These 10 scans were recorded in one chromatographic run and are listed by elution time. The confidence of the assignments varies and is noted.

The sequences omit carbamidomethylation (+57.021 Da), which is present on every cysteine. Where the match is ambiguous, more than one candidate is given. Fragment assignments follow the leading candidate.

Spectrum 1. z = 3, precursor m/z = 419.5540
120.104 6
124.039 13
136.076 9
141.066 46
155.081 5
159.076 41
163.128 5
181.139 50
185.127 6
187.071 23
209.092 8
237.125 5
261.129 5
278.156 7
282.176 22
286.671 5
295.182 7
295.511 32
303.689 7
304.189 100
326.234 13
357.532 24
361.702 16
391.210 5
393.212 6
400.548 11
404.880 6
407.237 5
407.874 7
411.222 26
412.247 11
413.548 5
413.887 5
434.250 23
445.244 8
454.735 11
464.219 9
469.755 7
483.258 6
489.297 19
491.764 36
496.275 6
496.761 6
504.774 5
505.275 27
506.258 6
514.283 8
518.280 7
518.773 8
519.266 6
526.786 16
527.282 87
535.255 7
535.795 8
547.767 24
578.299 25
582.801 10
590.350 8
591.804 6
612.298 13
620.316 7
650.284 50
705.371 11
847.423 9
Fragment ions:
181.139  y1
304.189  y4++
361.702  y5++
535.795  y8++
357.532  y8+++
400.548  y9+++
187.071  b2
535.255  b5
650.284  b6
163.128  y1-H2O
326.234  y2-NH3
489.297  y3-NH3
590.350  y4-NH3
295.182  y4-H2O++
705.371  y5-NH3
434.250  y6-NH3++
491.764  y7-NH3++
526.786  y8-H2O++
527.282  y8-NH3++
591.804  y9-NH3++
159.076  a2
413.548  p-H2O+++
278.156  DR[Label:13C(6)] internal
464.219  ADR[Label:13C(6)]D internal
136.076  immonium Y
First choice: GEADR[Label:13C(6)]DTYR[Label:13C(6)]R[Label:13C(6)]
Probability: 55%
Competing matches: none

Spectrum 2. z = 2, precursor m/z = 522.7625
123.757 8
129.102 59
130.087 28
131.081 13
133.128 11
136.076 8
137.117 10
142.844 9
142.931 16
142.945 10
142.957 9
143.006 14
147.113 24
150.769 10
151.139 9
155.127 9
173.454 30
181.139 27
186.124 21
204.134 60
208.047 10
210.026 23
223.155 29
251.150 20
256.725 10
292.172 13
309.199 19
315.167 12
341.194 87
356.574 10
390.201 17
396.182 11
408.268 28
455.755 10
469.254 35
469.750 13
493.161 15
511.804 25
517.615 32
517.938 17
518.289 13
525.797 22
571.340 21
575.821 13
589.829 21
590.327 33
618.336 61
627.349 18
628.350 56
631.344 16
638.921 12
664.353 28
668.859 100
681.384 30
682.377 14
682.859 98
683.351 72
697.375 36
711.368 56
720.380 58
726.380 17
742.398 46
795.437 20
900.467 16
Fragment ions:
181.139  y1
309.199  y2
408.268  y3
628.350  y5
742.398  y6
900.467  y8
292.172  y2-NH3
136.076  immonium Y
First choice: GSGTNGYVQR[Label:13C(6)]
Probability: 90%
Competing matches: none
Explained intensity: 12%
From protein: Serine/arginine repetitive matrix protein 2 (SRRM2, Q9UQ35)

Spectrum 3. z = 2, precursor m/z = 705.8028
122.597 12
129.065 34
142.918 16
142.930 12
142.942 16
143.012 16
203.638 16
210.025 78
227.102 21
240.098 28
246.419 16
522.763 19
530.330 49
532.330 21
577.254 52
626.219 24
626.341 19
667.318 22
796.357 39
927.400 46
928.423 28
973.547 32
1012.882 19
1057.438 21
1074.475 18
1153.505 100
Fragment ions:
667.318  y6
796.357  y7
927.400  y8
1153.505  y10
577.254  y10++
240.098  b2-H2O
First choice: EQPEMEDANSEK[Label:2H(4)]
Probability: 90%
Competing matches: none
Explained intensity: 37%
From protein: Serine/threonine-protein kinase PRP4 homolog (PRP4K, Q13523)

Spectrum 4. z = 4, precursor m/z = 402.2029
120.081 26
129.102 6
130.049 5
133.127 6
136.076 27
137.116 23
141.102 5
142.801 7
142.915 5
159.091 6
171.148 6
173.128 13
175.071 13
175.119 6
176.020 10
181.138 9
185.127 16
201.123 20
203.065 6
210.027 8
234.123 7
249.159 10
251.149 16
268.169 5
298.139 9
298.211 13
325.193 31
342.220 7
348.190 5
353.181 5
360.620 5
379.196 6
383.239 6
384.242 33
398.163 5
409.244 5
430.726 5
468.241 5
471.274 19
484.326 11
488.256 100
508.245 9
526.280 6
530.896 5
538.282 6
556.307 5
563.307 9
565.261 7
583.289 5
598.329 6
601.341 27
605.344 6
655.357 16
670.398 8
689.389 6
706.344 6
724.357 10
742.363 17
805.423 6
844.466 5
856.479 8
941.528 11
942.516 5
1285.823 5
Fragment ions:
185.127  y1
298.211  y2
742.363  y6
353.181  b3
565.261  b5
409.244  y3-H2O
538.282  y4-H2O
724.357  y6-H2O
136.076  immonium Y
First choice: GER[Label:13C(6)15N(4)]PDYK[Label:13C(6)15N(2)]GEEELR[Label:13C(6)15N(4)]
Probability: 85%
Competing matches: none
Explained intensity: 15%
From protein: Serine/arginine repetitive matrix protein 2 (SRRM2, Q9UQ35)

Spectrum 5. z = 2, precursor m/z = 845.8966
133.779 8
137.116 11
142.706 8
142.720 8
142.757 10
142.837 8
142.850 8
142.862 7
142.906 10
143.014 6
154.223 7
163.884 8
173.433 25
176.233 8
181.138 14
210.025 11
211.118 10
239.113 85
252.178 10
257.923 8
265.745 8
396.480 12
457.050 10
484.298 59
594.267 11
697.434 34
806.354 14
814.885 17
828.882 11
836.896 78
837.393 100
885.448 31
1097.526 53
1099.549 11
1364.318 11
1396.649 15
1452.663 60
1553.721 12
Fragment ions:
181.138  y1
484.298  y4
885.448  y8
1097.526  y10
1452.663  y14
1553.721  y15
239.113  b2
594.267  b6
211.118  a2
836.896  p-H2O++
837.393  p-NH3++
First choice: HTGPNSPDTANDGFVR[Label:13C(6)]
Probability: 90%
Competing matches: none
Explained intensity: 63%

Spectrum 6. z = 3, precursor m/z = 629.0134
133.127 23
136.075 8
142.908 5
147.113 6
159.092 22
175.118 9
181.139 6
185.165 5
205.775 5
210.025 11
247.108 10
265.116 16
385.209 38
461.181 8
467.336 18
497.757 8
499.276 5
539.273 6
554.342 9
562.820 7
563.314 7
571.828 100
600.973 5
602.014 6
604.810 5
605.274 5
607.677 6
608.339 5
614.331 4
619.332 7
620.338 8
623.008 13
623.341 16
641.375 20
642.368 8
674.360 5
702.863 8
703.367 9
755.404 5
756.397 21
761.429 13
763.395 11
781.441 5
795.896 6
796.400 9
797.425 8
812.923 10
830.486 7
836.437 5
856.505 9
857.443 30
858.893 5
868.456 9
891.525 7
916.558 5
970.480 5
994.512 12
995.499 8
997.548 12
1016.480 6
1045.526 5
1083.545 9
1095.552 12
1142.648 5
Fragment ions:
181.139  y1
554.342  y4
641.375  y5
756.397  y6
857.443  y7
994.512  y8
497.757  y8++
1095.552  y9
763.395  y13++
812.923  y14++
891.525  b8
796.400  b14++
539.273  y9-H2O++
868.456  y15-NH3++
614.331  b11-NH3++
607.677  p-CH4SO+++
623.008  p-H2O+++
623.341  p-NH3+++
136.075  immonium Y
First choice: K[Label:2H(4)]QVM[Oxidation]GLITHTDSPYIR[Label:13C(6)]
Probability: 99%
Competing matches: none
Explained intensity: 31%
From protein: Pre-mRNA-splicing factor 38B (PRPF38B, Q5VTL8)

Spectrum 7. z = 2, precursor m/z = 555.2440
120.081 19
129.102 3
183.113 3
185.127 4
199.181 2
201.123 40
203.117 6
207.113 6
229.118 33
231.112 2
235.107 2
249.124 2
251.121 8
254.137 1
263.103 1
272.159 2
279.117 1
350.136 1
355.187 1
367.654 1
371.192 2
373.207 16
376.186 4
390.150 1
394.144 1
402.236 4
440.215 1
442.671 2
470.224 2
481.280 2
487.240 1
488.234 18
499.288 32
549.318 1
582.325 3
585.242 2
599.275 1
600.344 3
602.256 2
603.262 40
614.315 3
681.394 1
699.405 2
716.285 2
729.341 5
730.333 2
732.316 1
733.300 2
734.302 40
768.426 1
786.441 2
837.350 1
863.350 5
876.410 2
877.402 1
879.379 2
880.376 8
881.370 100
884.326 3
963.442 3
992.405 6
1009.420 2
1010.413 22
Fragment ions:
185.127  y1
272.159  y2
373.207  y3
488.234  y4
603.262  y5
734.302  y6
367.654  y6++
881.370  y7
1010.413  y8
229.118  b2
376.186  b3
470.224  y4-H2O
716.285  y6-H2O
992.405  y8-H2O
201.123  a2
251.121  FM-CO internal
279.117  FM internal
394.144  FMD internal
120.081  immonium F
First choice: VEFMDDTSR[Label:13C(6)15N(4)]
Probability: 99%
Competing matches: none
Explained intensity: 73%
From protein: Small ribosomal subunit protein eS28 (RPS28, P62857)

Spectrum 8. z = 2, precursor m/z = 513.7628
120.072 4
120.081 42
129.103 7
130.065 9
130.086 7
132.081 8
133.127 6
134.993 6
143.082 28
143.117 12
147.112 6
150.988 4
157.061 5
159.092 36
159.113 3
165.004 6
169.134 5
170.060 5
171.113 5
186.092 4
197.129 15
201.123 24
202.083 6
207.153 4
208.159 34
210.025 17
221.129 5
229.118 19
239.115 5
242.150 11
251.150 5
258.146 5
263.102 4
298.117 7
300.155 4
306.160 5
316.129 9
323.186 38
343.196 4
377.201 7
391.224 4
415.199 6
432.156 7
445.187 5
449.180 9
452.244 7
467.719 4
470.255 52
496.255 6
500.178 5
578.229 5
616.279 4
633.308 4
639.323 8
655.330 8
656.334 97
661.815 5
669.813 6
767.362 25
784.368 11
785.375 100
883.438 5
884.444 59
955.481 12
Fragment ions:
208.159  y2
323.186  y3
470.255  y4
656.334  y5
785.375  y6
884.444  y7
955.481  y8
143.082  b2
242.150  b3
133.127  y1-H2O
306.160  y3-NH3
452.244  y4-H2O
767.362  y6-H2O
143.117  AV-CO internal
171.113  AV internal
201.123  VE-CO internal
229.118  VE internal
263.102  FD internal
298.117  EW-H2O internal
300.155  AVE internal
316.129  EW internal
415.199  VEW internal
449.180  WFD internal
120.081  immonium F
159.092  immonium W
First choice: AAVEWFDGK[Label:2H(4)]
Probability: 99%
Competing matches: none
Explained intensity: 73%
From protein: RNA-binding protein EWS (EWSR1, Q01844)

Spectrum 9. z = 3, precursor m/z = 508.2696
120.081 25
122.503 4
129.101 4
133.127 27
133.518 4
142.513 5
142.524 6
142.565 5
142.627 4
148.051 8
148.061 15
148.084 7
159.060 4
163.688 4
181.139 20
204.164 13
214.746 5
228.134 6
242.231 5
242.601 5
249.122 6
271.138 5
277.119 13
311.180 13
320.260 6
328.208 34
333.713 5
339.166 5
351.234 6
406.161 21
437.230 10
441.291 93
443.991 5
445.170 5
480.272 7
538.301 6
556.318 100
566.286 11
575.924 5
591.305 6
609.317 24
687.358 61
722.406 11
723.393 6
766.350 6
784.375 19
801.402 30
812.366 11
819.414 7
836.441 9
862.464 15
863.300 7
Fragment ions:
181.139  y1
328.208  y2
441.291  y3
556.318  y4
687.358  y5
801.402  y6
204.164  b2
351.234  b3
480.272  b4
609.317  b5
722.406  b6
836.441  b7
311.180  y2-NH3
784.375  y6-NH3
591.305  b5-H2O
819.414  b7-NH3
228.134  LN internal
249.122  FE-CO internal
277.119  FE internal
406.161  FEE internal
120.081  immonium F
First choice: AK[Label:2H(4)]FEELNMDLFR[Label:13C(6)]
Probability: 99%
Competing matches: none
Explained intensity: 70%
From protein: Endoplasmic reticulum chaperone BiP (HSPA5, P11021)

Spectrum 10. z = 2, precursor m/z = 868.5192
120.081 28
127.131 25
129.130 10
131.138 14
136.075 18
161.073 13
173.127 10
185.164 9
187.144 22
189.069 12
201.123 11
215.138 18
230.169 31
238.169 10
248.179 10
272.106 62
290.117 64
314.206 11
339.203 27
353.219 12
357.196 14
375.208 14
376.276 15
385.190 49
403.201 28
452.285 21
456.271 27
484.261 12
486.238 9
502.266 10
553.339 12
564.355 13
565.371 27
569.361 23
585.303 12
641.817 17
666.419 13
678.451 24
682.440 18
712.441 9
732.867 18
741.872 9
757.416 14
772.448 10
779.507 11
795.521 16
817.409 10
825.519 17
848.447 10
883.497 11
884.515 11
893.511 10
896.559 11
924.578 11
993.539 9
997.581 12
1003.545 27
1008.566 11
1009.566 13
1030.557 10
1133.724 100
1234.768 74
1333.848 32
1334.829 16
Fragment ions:
238.169  y2
456.271  y4
569.361  y5
682.440  y6
795.521  y7
1133.724  y10
1234.768  y11
1333.848  y12
189.069  b2
290.117  b3
403.201  b4
502.266  b5
272.106  b3-H2O
385.190  b4-H2O
484.261  b5-H2O
585.303  b6-H2O
161.073  a2
375.208  a4
173.127  VT-CO internal
187.144  TL-CO internal
201.123  VT internal
215.138  TL internal
314.206  TLV internal
339.203  PLQ internal
452.285  PLQL internal
565.371  PLQLL internal
678.451  PLQLLL internal
120.081  immonium F
First choice: GMTLVTPLQLLLFASK[Label:2H(4)]
Probability: 99%
Competing matches: none
Explained intensity: 62%
From protein: ATP-dependent RNA helicase A (DHX9, Q08211)

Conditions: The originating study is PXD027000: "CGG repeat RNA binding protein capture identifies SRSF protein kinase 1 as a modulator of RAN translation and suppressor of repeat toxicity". The sample comes from Homo sapiens. Sample details: strain: HEK293T; material: cells; extract: FLAG pull-down of PP7-tagged RNA. Enzyme: trypsin. MS instrument: Orbitrap Fusion | fragmentation: HCD.